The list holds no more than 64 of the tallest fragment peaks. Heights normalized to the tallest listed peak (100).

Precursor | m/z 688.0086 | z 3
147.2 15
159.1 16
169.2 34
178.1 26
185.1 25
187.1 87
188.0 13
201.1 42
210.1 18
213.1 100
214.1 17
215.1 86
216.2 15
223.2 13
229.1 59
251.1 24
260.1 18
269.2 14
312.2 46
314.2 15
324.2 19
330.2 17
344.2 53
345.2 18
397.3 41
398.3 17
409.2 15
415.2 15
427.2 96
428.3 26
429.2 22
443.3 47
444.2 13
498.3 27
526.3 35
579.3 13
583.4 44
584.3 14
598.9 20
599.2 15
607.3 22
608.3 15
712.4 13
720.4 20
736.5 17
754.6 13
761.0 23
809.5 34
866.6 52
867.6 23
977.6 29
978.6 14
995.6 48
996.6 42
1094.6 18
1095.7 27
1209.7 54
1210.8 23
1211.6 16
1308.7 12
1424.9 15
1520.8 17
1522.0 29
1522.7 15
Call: VDIDVPDVDVEGPEWHLK
Est. probability: 0.99
Other candidates: none in contention
PTMs: none
Elemental formula: C93H140N22O31
Precursor mass error: -0.7 ppm
Matched intensity: 45%
Bond coverage: 14 of 17
Order taken from the database: V1-D2, P6-D7, P13-E14
Fragment annotation: {"y1": 147.2, "Imm-W": 159.1, "a2": 187.1, "b2": 215.1, "y2": 260.1, "y3": 397.3, "b4": 443.3, "b4 13C": 444.2, "y8++": 498.3, "y15+++": 579.3, "y4": 583.4, "y4 13C": 584.3, "b11++": 598.9, "y5 or y12++": 712.4, "b7-H2O": 736.5, "b7": 754.6, "y13++": 761.0, "y6": 809.5, "y7": 866.6, "y7 13C": 867.6, "y8-H2O": 977.6, "y8-H2O 13C": 978.6, "y8": 995.6, "y9": 1094.6, "y10": 1209.7, "y10 13C": 1210.8, "y11": 1308.7, "y13": 1520.8}

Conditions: Digested with trypsin. The fragments were produced by HCD. MS2 resolution: low (0.5 m/z tolerance).